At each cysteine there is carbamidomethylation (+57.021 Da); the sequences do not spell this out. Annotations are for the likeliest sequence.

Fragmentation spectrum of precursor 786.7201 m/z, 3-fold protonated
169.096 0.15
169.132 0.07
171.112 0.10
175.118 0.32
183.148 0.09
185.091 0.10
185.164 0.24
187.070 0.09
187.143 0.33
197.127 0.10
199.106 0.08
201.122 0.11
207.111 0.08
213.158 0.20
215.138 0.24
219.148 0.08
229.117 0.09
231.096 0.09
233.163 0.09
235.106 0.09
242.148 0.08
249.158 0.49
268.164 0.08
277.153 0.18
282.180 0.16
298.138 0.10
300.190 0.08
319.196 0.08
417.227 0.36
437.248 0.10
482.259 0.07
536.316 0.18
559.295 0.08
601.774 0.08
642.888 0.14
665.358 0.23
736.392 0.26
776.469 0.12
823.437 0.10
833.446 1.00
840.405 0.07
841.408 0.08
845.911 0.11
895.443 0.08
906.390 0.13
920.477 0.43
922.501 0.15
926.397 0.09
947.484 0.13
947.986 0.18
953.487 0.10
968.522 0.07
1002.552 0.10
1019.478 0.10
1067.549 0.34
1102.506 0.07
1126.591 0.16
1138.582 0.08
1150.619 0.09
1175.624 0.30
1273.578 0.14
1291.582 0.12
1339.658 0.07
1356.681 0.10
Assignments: 175.118 [y1 +R] | 437.248 [y3 +YV] | 536.316 [y4 +V] | 665.358 [y5 +E] | 736.392 [y6 +A] | 833.446 [y7 +P] | 417.227 [y7²⁺] | 920.477 [y8 +S] | 1067.549 [y9 +F] | 1138.582 [y10 +A] | 1339.658 [y12 +NS] | 277.153 [b2 +YI] | 906.390 [b7] | 1019.478 [b8 +L] | 1291.582 [b11 +NSA] | 601.774 [b10-H2O²⁺] | 1273.578 [b11-H2O] | 249.158 [a2] | 169.096 [int(PA)] | 185.091 [int(SP)] | 201.122 [int(EV-CO)] | 207.111 [int(FS-CO)] | 229.117 [int(EV)] | 235.106 [int(FS)] | 298.138 [int(PAE)]
Peptide candidates:
1) YIEESHFLNSAFSPAEVYVR | 99%
Elemental formula: C109H156N26O33
Monoisotopic mass: 2357.1328 Da
Share of listed intensity explained: 53%
Backbone bonds with an ion: 12 of 19
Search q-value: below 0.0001
Source protein: Acid phosphatase 6, lysophosphatidic (ACP6, A0A671W8M9)
Order not fixed by the main ion series: Y1-I2, E3-F7, N9-S10, Y18-V19

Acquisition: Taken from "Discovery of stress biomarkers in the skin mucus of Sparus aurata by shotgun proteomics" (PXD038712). The sample originates from Sparus aurata. Digest: trypsin. The data come from Q Exactive.